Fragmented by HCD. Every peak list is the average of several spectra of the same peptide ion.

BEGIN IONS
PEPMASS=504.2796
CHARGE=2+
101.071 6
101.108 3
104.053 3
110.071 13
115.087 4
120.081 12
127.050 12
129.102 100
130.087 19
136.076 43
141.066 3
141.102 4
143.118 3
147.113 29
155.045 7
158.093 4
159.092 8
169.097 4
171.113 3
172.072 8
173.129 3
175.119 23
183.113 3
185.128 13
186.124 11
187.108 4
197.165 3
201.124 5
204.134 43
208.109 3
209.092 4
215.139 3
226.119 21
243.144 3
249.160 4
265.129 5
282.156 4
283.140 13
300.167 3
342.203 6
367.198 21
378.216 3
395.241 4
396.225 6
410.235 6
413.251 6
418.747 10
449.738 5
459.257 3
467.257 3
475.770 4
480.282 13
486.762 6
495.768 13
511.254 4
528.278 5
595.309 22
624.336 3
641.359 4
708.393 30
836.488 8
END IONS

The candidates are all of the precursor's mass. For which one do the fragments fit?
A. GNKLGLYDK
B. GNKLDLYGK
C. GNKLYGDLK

Choose B, GNKLDLYGK. Per candidate, the matched b and y ions number 9 for A, 14 for B and 9 for C.

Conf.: secure, 99%
Matched peaks: imm(K) (101.108), y1-H2O (129.102), y1-NH3 (130.087), imm(Y) (136.076), y1 (147.113), b2-NH3 (155.045), b2 (172.072), y2-H2O (186.124), y2-NH3 (187.108), y2 (204.134), internal NK (243.144), b3-H2O (282.156), b3-NH3 (283.140), b3 (300.167), internal LDL (342.203), y3 (367.198), b4-H2O (395.241), b4-NH3 (396.225), y7-NH3++ (410.235), b4 (413.251), y7++ (418.747), y8-NH3++ (467.257), y8++ (475.770), y4 (480.282), precursor-NH3++ (495.768), b5-NH3 (511.254), b5 (528.278), y5 (595.309), b6-NH3 (624.336), b6 (641.359), y6 (708.393), y7 (836.488)